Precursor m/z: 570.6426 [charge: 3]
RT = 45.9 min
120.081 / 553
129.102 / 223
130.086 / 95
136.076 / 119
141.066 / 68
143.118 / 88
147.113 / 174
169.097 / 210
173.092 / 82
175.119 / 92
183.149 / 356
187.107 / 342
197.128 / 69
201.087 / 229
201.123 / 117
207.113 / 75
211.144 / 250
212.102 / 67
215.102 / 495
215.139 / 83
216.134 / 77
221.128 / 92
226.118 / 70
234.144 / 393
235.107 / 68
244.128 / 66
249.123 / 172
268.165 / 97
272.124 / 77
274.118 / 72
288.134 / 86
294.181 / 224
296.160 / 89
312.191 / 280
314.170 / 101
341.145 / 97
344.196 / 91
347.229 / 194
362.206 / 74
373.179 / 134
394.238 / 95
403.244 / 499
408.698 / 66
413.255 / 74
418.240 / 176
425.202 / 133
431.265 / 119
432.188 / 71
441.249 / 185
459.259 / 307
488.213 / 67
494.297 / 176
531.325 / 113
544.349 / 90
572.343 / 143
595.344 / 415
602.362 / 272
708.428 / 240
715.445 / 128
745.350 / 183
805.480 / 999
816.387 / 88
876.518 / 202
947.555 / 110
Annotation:
- y1 +K, 147.113
- y2 +S, 234.144
- y3 +I, 347.229
- y4 +F, 494.297
- y5 +T, 595.344
- y6 +L, 708.428
- y7 +P, 805.480
- y7²⁺, 403.244
- y8 +A, 876.518
- y9 +A, 947.555
- b2 +VD, 215.102
- b3 +V, 314.170
- y1-H2O, 129.102
- y1-NH3, 130.086
- y2-H2O, 216.134
- y7-H2O²⁺, 394.238
- b3-H2O, 296.160
- b8-H2O, 745.350
- b9-H2O, 816.387
- a2, 187.107
- internal-AP, 169.097
- internal-TA, 173.092
- internal-PL-CO, 183.149
- internal-LT-H2O, 197.128
- internal-IS, 201.123
- internal-SF-CO, 207.113
- internal-PL, 211.144
- internal-LT, 215.139
- internal-TF-CO, 221.128
- internal-VGS-H2O, 226.118
- internal-SF, 235.107
- internal-VGS, 244.128
- internal-TF, 249.123
- internal-DVG, 272.124
- internal-PLT-H2O, 294.181
- internal-PLT, 312.191
- internal-LTF-H2O, 344.196
- internal-LTF, 362.206
- internal-PLTF, 459.259
- internal-PLTFI, 572.343
- F immonium, 120.081
Candidates, best first: {"VDVGSFGTAAPLTFISK": "confident, 99%"}
PTMs: none | Monoisotopic mass: 1708.9036 Da | Error: +1.4 ppm | Bond coverage: 11 of 16 | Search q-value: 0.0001 | From protein: Extracellular solute-binding protein family 3 (Cthe_2789, A3DJ59) | Species: Acetivibrio thermocellus | Measured neutral mass: 1708.906 Da

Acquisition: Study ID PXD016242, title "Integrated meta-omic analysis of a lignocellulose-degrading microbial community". Sample conditions: organism: SEM1b microbial consortium (Ruminiclostridium thermocellum, Coprothermobacter proteolyticus, Methanothermobacter thermautotrophicus and others); material: cells from culture; medium: spruce cellulose medium; time: 13 h. enzyme=trypsin. Which instrument and fragmentation? Q Exactive and HCD.